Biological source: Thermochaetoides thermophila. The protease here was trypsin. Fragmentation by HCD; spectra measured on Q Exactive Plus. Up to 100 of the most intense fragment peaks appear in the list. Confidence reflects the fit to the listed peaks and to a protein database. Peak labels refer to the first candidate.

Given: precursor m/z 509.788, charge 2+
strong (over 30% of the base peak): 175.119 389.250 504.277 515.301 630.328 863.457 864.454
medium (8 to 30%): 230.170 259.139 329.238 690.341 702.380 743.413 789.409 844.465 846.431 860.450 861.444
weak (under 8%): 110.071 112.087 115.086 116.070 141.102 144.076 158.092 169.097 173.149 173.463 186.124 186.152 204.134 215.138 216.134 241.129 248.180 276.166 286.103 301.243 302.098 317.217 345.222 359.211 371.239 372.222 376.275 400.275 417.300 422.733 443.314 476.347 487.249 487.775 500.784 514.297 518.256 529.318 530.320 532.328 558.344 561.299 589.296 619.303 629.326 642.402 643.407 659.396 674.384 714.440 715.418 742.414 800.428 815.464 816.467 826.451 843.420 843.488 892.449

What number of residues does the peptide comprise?
The peptide is 7 residues long.

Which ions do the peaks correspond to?
175.12: y(1); 276.17: y(2); 389.25: y(3); 504.28: y(4); 619.30: y(5); 690.34: y(6); 329.24: b(1); 400.28: b(2); 515.30: b(3); 630.33: b(4); 743.41: b(5); 844.47: b(6); 158.09: y(1)-NH3; 259.14: y(2)-NH3; 371.24: y(3)-H2O; 372.22: y(3)-NH3; 487.25: y(4)-NH3; 826.45: b(6)-H2O; 301.24: a(1); 715.42: a(5); 816.47: a(6); 500.78: precursor-H2O++; 215.14: internal IT; 302.10: internal ADD; 112.09: imm. R-NH3; 230.17: intact tag

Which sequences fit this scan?
  [TMT6plex]-VADDITR (99%)

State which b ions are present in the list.
b1, b2, b3, b4, b5 and b6.

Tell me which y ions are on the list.
y1, y2, y3, y4, y5 and y6.